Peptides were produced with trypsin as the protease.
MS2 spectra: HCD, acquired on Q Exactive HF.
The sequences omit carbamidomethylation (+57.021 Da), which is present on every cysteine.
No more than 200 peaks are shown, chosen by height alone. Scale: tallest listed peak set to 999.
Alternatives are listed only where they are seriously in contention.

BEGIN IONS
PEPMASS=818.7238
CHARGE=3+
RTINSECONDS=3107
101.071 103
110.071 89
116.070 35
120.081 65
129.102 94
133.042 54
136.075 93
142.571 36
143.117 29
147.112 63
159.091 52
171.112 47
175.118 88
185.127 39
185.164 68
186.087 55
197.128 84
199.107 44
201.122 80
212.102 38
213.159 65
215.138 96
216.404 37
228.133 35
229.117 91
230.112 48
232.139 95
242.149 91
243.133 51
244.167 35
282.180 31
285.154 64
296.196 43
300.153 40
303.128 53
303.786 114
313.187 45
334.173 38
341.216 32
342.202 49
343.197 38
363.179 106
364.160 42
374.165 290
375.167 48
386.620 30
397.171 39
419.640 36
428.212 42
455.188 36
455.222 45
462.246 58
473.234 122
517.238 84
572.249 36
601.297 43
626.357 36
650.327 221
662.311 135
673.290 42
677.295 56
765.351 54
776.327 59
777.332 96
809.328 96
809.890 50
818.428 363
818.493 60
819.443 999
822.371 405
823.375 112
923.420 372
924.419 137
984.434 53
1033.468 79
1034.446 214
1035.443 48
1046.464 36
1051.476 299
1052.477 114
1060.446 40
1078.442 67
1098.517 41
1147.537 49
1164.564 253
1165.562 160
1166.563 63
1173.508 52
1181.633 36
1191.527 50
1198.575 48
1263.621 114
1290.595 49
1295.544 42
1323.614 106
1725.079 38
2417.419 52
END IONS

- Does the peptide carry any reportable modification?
  No, there is none to report.

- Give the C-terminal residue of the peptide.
  The residue is arginine (R).

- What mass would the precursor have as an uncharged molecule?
  The neutral mass is 2453.150 Da, from (m/z − 1.00728) × 3.

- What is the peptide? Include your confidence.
  #1 STNAVEGTCTGLVIQTGDSTVMGR: high

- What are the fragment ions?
  175.12 y1; 232.14 y2; 363.18 y3; 462.25 y4; 650.33 y6; 765.35 y7; 822.37 y8; 923.42 y9; 1051.48 y10; 1164.56 y11; 1263.62 y12; 303.13 b3; 374.17 b4; 473.23 b5; 1078.44 b11; 1191.53 b12; 1290.60 b13; 1033.47 y10-H2O; 1034.45 y10-NH3; 517.24 y10-H2O++; 1147.54 y11-NH3; 455.22 b5-H2O; 1173.51 b12-H2O; 143.12 int(AV-CO); 171.11 int(AV); 185.16 int(LV-CO); 186.09 int(NA); 201.12 int(TV); 212.10 int(QT-H2O); 213.16 int(LV); 229.12 int(VE); 230.11 int(QT); 242.15 int(IQ); 285.15 int(NAV); 300.15 int(AVE); 341.22 int(VIQ); 343.20 int(IQT); 101.07 imm(Q); 133.04 imm(C(cam)); 375.17 b4 M+1; 823.38 y8 M+1; 924.42 y9 M+1; 1035.44 y10-NH3 M+1; 1052.48 y10 M+1; 1165.56 y11 M+1; 1166.56 y11 M+2

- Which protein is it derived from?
  Sodium/potassium-transporting ATPase subunit alpha (LOC116291703, A0A6P8HIS4, Actinia tenebrosa), residues 89 to 112.

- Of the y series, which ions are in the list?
  y1, y2, y3, y4, y6, y7, y8, y9, y10, y11 and y12.

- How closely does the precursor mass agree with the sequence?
  The error is -1.2 ppm relative to the theoretical m/z of 818.7248.